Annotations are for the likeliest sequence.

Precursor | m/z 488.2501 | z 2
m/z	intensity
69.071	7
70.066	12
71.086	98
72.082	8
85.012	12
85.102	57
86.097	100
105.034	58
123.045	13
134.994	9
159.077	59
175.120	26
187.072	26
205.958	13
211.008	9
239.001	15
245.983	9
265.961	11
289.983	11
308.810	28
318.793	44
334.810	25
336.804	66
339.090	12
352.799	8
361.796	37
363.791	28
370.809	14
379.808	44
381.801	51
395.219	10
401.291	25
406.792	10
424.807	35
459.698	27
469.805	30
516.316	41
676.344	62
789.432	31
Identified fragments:
175.120	y1 +R
401.291	y3 +LI
516.316	y4 +D
676.344	y5 +C(cam)
789.432	y6 +L
395.219	y6^2
187.072	b2 +DA
159.077	a2
86.097	imm. L/I
Best hit: DALC(cam)DLIR (confident, 99%)
Chemical formula: C40H70N12O14S
Precursor error: +0.1 ppm
Share of listed intensity explained: 32%
Neutral mass: 974.486 Da

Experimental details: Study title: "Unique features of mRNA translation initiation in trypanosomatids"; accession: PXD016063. The study's record names Leishmania tarentolae and Trypanosoma cruzi strain CL Brener. Proteolysis: trypsin. The spectra were recorded on Q Exactive.